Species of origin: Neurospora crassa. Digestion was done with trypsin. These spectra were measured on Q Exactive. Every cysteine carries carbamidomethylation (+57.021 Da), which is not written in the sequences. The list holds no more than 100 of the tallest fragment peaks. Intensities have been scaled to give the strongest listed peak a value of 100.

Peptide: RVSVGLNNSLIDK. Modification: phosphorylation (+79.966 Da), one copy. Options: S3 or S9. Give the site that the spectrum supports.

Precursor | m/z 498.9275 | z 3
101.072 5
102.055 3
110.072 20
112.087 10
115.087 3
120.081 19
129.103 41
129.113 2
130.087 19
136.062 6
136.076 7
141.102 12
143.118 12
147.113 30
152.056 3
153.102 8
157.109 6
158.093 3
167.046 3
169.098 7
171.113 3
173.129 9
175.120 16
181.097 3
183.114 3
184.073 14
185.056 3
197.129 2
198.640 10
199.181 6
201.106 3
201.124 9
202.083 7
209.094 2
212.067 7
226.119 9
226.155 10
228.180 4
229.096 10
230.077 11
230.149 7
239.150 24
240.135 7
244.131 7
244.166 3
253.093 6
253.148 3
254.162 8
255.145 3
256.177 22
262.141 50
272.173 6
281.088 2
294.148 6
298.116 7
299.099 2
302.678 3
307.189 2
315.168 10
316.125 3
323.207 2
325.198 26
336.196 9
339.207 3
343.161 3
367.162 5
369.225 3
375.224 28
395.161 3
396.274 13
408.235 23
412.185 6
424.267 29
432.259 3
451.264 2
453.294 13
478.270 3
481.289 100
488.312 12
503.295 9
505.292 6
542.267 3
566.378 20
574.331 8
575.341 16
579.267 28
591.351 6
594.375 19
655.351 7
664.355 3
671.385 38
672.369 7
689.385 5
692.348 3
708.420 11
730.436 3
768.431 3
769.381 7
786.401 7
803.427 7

Modification site S3, peptide RVS[Phospho]VGLNNSLIDK. A fit to y5 at 575.341, b5 at 579.267 and y7 at 803.427 is obtained with S3 and not with S9.

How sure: 0.99
Marked peaks:
112.087 R-NH3 immonium
120.081 b2-NH3++
129.103 y1-H2O
129.113 a1
130.087 y1-NH3
143.118 int. GL-CO
147.113 y1
171.113 int. GL
173.129 int. SL-CO
183.114 int. SL-H2O
184.073 int. NS-H2O
201.124 int. SL
202.083 int. NS
228.180 a2
239.150 b2-NH3
244.131 y2-H2O
256.177 b2
262.141 y2
298.116 int. NNS-H2O
315.168 int. NSL
316.125 int. NNS
325.198 b3-H3PO4
375.224 y3
424.267 b4-H3PO4
478.270 y9-H2O++
481.289 b5-H3PO4
488.312 y4
575.341 y5
579.267 b5
594.375 b6-H3PO4
664.355 a6
689.385 y6
692.348 b6
708.420 b7-H3PO4
786.401 y7-NH3
803.427 y7